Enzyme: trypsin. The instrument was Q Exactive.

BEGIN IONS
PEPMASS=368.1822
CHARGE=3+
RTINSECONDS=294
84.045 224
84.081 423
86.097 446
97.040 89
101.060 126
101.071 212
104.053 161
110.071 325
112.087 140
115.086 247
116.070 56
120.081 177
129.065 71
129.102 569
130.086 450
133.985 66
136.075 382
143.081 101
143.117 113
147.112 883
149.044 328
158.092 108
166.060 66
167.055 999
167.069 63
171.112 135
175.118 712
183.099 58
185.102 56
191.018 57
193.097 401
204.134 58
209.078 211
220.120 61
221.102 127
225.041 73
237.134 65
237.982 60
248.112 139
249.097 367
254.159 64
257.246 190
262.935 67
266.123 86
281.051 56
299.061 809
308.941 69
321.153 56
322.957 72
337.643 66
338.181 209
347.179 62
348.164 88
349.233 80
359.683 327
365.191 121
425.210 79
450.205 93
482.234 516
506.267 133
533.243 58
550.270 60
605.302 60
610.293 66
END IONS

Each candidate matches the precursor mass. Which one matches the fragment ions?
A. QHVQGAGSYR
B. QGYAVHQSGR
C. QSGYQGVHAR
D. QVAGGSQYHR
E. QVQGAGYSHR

Selected: A, QHVQGAGSYR.

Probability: 0.99
Peak assignments: y1 = 175.118, y4 = 482.234, immonium Y = 136.075, b2-17 = 249.097, immonium H = 110.071, immonium Q-17 = 84.045, a1 = 101.071, y2 = 338.181, immonium R-17 = 112.087, b2-18 = 248.112, b3 = 365.191, y1-17 = 158.092, b3-17 = 348.164, b2 = 266.123, y3 = 425.210, y6 = 610.293, b3-18 = 347.179, b5 = 550.270, b3(2+) = 183.099, b5-17 = 533.243, y2-17 = 321.153